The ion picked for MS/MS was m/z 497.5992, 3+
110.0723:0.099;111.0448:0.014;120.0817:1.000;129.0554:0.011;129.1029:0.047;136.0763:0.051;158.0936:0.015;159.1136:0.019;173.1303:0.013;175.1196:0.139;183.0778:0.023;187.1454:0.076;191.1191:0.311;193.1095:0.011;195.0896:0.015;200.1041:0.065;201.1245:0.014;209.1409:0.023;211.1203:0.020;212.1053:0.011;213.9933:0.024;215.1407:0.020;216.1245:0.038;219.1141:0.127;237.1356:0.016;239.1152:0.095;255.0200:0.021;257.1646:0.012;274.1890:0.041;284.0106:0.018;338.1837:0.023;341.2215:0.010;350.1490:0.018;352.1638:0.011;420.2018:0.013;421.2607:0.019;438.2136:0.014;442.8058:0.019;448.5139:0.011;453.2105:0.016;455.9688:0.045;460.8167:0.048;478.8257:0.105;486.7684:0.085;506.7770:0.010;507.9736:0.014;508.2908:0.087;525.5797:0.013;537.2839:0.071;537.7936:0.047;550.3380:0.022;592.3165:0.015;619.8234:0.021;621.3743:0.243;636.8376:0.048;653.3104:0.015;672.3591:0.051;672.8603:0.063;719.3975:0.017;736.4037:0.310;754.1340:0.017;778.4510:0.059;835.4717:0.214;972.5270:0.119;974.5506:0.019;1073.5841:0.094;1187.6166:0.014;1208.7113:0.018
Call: FAAQTHVDLSFVR
How sure: very strong
Close rivals: none
Precursor mass error: +5.4 ppm; From protein: dTDP-D-glucose 4,6-dehydratase (TGDS, O95455); Taxon: Homo sapiens; Neutral mass: 1489.776 Da; Residues the ladder does not order: A3-Q4
Fragment matches: imm F (120.0817), a2 (191.1191), y6 (736.4037), y5 (621.3743), y7 (835.4717), y1 (175.1196), b2 (219.1141), y8 (972.5270), imm H (110.0723), internal TH (239.1152), y9 (1073.5841), y4 (508.2908), y8^2 (486.7684), internal AQ (200.1041), y12^2 iso1 (672.8603), y12^2 (672.3591), y11^2 (636.8376), y2 (274.1890), internal THV (338.1837), internal HV-28 (209.1409), internal TH-28 (211.1203), y3 (421.2607), internal HV (237.1356), internal THVD (453.2105), y1-17 (158.0936), y10-18^2 (592.3165), internal AQTH (438.2136), internal LS (201.1245), internal LS-28 (173.1303), y2-17 (257.1646), internal HVD (352.1638)

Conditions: Sample: Homo sapiens. The peptide ions were fragmented by HCD.